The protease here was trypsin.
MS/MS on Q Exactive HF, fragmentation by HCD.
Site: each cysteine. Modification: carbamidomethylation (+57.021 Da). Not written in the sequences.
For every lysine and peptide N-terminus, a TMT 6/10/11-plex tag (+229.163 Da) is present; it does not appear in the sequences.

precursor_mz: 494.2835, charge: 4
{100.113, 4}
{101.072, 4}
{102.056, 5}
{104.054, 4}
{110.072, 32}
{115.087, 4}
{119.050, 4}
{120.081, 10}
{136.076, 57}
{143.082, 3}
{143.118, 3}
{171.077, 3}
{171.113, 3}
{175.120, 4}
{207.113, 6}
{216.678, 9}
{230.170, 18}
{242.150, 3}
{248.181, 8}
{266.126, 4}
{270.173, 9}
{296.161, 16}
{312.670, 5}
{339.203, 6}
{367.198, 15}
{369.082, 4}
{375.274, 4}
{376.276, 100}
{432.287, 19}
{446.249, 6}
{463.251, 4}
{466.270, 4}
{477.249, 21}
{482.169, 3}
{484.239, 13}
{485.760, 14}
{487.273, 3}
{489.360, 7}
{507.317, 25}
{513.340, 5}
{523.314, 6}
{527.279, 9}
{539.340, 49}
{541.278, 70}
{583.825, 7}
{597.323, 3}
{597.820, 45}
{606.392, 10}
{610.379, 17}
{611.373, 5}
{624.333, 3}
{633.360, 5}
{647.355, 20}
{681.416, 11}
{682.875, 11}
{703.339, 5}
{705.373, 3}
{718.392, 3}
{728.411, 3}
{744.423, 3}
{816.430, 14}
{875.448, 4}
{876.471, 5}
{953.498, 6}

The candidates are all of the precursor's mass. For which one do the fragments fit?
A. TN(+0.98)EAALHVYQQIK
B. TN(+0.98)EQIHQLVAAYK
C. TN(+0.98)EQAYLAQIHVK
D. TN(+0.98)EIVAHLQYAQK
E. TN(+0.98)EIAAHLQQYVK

Which one? B, TN(+0.98)EQIHQLVAAYK. Counting the matched b and y ions gives 3 for A, 14 for B, 3 for C, 2 for D and 2 for E.

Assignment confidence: 95%
Peaks accounted for: Imm-Q = 101.072, Imm-E = 102.056, Imm-H = 110.072, internal AA-CO = 115.087, Imm-Y = 136.076, internal AA = 143.082, internal VA-CO = 143.118, internal VA = 171.113, tag ion = 230.170, internal QI = 242.150, internal HQ = 266.126, y2 2+ = 270.173, y1 = 376.276, b2 = 446.249, b6 2+ = 477.249, y2 = 539.340, b7 2+ = 541.278, b8 2+ = 597.820, y3 = 610.379, b9 2+ = 647.355, y4 = 681.416, b10 2+ = 682.875, b11 2+ = 718.392, b5 = 816.430, b6 = 953.498